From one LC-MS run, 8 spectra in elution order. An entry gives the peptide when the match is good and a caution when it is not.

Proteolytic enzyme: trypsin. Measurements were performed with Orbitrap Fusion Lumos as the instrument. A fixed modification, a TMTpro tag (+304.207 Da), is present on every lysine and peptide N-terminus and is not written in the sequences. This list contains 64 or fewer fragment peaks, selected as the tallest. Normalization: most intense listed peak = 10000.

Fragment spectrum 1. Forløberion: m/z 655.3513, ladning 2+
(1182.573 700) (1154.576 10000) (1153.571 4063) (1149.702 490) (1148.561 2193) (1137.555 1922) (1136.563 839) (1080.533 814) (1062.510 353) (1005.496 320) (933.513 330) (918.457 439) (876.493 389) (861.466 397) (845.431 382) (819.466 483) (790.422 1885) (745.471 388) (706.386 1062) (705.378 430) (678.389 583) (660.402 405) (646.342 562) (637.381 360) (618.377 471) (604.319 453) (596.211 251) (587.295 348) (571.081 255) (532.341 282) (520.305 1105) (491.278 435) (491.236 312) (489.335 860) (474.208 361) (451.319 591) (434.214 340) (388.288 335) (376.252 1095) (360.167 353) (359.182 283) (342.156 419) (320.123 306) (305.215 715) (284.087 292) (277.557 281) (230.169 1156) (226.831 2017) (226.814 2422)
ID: SQWLGGW(ox)R
Estimated confidence: 0.75
Precursor neutral mass: 1308.688 Da
Fragment ions: 434.214 (y3), 491.236 (y4), 604.319 (y5), 918.457 (y7), 520.305 (b2), 706.386 (b3), 819.466 (b4), 876.493 (b5), 933.513 (b6), 359.182 (y2-H2O), 360.167 (y2-NH3), 474.208 (y4-NH3), 587.295 (y5-NH3), 678.389 (a3), 646.342 (p-H2O 2+), 305.215 (tag ion)

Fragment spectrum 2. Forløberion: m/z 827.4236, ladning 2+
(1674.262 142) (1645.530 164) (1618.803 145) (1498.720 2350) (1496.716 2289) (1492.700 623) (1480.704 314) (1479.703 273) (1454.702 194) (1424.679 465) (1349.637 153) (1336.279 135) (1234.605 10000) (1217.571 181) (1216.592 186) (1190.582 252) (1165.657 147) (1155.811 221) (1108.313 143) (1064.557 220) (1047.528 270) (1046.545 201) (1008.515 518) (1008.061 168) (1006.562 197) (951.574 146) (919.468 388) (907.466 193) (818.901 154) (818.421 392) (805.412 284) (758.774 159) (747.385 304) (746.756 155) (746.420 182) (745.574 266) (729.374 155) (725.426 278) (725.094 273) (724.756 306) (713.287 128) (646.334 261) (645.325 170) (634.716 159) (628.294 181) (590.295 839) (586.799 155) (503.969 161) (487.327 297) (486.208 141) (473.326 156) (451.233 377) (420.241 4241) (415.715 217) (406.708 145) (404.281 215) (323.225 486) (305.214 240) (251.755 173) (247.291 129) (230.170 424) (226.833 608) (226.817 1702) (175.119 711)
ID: DPETTAQW(kyn)IER
Estimated confidence: 0.85
Calculated monoisotopic mass: 1652.8331 Da; Error: -0.2 ppm; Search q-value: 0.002; Precursor neutral mass: 1652.833 Da
Fragment ions: 175.119 (y1), 907.466 (y7), 1008.515 (y8), 1234.605 (y10), 420.241 (b1), 646.334 (b3), 747.385 (b4), 919.468 (b6), 1047.528 (b7), 590.295 (y4-NH3), 1216.592 (y10-H2O), 1217.571 (y10-NH3), 729.374 (b4-H2O), 818.421 (p-H2O 2+), 628.294 (PETTAQ internal), 305.214 (tag ion)

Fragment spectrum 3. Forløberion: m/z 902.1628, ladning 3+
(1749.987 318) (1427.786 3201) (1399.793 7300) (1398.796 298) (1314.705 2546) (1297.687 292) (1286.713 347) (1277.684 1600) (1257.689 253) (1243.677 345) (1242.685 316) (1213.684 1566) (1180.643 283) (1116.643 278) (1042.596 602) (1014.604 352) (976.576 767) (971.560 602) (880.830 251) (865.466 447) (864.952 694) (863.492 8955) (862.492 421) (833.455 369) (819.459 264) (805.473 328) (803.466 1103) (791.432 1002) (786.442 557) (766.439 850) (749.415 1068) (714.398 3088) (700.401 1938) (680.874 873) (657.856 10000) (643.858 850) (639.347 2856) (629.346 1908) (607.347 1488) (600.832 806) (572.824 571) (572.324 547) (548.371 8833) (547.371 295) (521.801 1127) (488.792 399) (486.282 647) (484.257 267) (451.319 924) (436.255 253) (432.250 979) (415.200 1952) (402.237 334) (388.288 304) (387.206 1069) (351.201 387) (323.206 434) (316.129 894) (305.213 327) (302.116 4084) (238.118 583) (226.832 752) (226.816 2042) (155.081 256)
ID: RAEAAPAATGGGIPGM(ox)LPW(diox)PK
Estimated confidence: 0.90
Calculated monoisotopic mass: 2703.4664 Da; Error: +0.1 ppm; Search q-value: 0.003; Precursor neutral mass: 2703.467 Da
Fragment ions: 451.319 (y1), 548.371 (y2), 766.439 (y3), 863.492 (y4), 432.250 (y4 2+), 976.576 (y5), 488.792 (y5 2+), 1180.643 (y7), 1277.684 (y8), 639.347 (y8 2+), 803.466 (b5), 402.237 (b5 2+), 971.560 (b7), 486.282 (b7 2+), 1042.596 (b8), 521.801 (b8 2+), 572.324 (b9 2+), 600.832 (b10 2+), 1257.689 (b11), 629.346 (b11 2+), 1314.705 (b12), 657.856 (b12 2+), 1427.786 (b13), 714.398 (b13 2+), 791.432 (b15 2+), 864.952 (b16 2+), 749.415 (y3-NH3), 1213.684 (y8-CH4SO), 607.347 (y8-CH4SO 2+), 786.442 (b5-NH3), 1297.687 (b12-NH3), 1014.604 (a8), 1286.713 (a12), 1399.793 (a13), 880.830 (p-CH4SO 3+), 155.081 (PG internal), 302.116 (PGM(ox) internal), 316.129 (PW(diox) internal), 415.200 (IPGM(ox) internal), 305.213 (tag ion), 572.824 (b9 2+ iso1)

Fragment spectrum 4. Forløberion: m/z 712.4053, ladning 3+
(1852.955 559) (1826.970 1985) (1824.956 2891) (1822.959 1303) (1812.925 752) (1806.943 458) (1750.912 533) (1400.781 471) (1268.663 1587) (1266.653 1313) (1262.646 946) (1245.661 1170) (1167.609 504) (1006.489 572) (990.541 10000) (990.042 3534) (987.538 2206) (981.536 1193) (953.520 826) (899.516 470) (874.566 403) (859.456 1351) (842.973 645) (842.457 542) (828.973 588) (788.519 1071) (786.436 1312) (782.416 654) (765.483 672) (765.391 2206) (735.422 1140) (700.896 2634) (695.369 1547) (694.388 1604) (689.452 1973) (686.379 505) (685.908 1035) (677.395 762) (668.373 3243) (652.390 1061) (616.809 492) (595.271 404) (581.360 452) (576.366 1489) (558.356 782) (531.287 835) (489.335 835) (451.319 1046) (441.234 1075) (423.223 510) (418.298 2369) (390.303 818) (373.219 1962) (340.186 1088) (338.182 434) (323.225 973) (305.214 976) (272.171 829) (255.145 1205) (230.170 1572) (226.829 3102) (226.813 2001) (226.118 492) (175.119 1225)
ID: LTTDKGEW(diox)LLYR
Estimated confidence: 0.90
Calculated monoisotopic mass: 2134.1919 Da; Error: +1.0 ppm; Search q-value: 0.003; Precursor neutral mass: 2134.194 Da
Fragment ions: 175.119 (y1), 338.182 (y2), 782.416 (y5), 1400.781 (y8), 700.896 (y8 2+), 859.456 (y11 2+), 418.298 (b1), 735.422 (b4), 677.395 (b7 2+), 786.436 (b8 2+), 842.973 (b9 2+), 899.516 (b10 2+), 765.391 (y5-NH3), 390.303 (a1), 305.214 (tag ion)

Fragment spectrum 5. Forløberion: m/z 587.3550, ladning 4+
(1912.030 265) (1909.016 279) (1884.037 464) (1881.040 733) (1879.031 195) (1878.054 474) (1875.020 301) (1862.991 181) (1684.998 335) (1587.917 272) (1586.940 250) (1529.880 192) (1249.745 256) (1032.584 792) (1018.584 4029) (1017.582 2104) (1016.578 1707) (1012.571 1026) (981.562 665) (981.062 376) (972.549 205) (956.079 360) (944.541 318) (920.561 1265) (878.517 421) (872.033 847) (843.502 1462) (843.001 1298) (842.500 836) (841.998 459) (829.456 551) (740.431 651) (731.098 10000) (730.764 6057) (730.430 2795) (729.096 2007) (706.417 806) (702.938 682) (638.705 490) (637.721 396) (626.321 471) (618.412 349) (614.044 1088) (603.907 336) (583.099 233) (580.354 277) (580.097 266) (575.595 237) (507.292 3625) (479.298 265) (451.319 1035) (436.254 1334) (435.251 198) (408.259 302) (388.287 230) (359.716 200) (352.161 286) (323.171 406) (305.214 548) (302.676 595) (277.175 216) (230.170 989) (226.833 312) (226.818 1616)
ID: MAPPQISAEVLKK with a sodium ion in place of a proton (+21.982 Da) (unlocalised)
Estimated confidence: 0.90
Precursor neutral mass: 2345.391 Da
Fragment ions: 451.319 (y1), 702.938 (y7 2+), 872.033 (y10 2+), 920.561 (y11 2+), 614.044 (y11 3+), 956.079 (y12 2+), 637.721 (y12 3+), 436.254 (b1), 507.292 (b2), 829.456 (b5), 408.259 (a1), 479.298 (a2), 583.099 (p-NH3 4+), 323.171 (PPQ internal), 305.214 (tag ion)

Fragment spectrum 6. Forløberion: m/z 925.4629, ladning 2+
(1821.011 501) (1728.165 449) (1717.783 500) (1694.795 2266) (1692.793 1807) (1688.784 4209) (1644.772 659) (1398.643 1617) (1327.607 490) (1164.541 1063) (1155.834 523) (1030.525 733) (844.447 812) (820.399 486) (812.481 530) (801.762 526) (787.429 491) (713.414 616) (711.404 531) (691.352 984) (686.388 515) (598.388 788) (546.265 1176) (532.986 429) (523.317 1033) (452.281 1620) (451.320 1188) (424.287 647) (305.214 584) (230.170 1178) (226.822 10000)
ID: FAYTGWEQW(kyn)TPR
Estimated confidence: 0.85
Calculated monoisotopic mass: 1848.9120 Da; Error: -0.4 ppm; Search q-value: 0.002; Protein: Porin (Bd0459, Q6MQK7); Taxon: Bdellovibrio bacteriovorus; Precursor neutral mass: 1848.911 Da
Fragment ions: 691.352 (y5), 820.399 (y6), 1164.541 (y9), 1327.607 (y10), 1398.643 (y11), 452.281 (b1), 523.317 (b2), 686.388 (b3), 787.429 (b4), 844.447 (b5), 1030.525 (b6), 546.265 (y4-NH3), 424.287 (a1), 305.214 (tag ion)

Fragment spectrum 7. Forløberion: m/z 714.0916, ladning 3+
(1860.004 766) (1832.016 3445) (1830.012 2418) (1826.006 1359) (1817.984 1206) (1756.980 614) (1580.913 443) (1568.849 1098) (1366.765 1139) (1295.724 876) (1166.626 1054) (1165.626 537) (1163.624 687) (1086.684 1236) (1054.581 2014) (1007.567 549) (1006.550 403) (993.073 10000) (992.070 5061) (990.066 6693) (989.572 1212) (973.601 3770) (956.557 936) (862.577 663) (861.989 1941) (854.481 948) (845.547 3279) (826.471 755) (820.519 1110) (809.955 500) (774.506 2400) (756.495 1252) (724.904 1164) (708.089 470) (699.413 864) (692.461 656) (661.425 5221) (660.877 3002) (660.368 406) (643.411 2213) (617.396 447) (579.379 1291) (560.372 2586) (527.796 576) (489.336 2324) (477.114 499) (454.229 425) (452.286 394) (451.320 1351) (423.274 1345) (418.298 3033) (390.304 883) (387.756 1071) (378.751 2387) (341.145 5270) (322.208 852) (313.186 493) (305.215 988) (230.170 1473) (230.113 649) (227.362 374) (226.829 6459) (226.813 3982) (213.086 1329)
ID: LAATIAQLPDQIGAK with a sodium ion in place of a proton (+21.982 Da); the site is not settled
Estimated confidence: 0.90
Precursor neutral mass: 2139.253 Da
Fragment ions: 451.320 (y1), 579.379 (y3), 692.461 (y4), 820.519 (y5), 1054.581 (y7), 527.796 (y7 2+), 1295.724 (y9), 1366.765 (y10), 826.471 (y13 2+), 861.989 (y14 2+), 418.298 (b1), 489.336 (b2), 560.372 (b3), 661.425 (b4), 774.506 (b5), 845.547 (b6), 973.601 (b7), 1086.684 (b8), 643.411 (b4-H2O), 756.495 (b5-H2O), 390.304 (a1), 708.089 (p-H2O 3+), 313.186 (IAQ internal), 305.215 (tag ion)

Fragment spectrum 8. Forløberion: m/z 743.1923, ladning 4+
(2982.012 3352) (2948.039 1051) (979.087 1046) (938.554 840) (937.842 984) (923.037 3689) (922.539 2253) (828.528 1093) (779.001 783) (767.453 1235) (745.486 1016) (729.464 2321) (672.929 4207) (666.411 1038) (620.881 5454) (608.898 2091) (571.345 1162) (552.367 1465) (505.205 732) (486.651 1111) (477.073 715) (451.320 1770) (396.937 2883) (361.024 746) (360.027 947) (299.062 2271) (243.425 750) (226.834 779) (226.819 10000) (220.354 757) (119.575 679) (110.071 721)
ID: VLGD(-h2o)KIQLVGDDLFVTNTK
Estimated confidence: 0.85
Calculated monoisotopic mass: 2968.7419 Da; Error: -0.6 ppm; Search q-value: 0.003; Precursor neutral mass: 2968.740 Da
Fragment ions: 451.320 (y1), 552.367 (y2), 666.411 (y3), 767.453 (y4), 608.898 (b6 2+), 672.929 (b7 2+), 729.464 (b8 2+), 779.001 (b9 2+), 922.539 (b12 2+), 979.087 (b13 2+), 923.037 (b12 2+ iso1)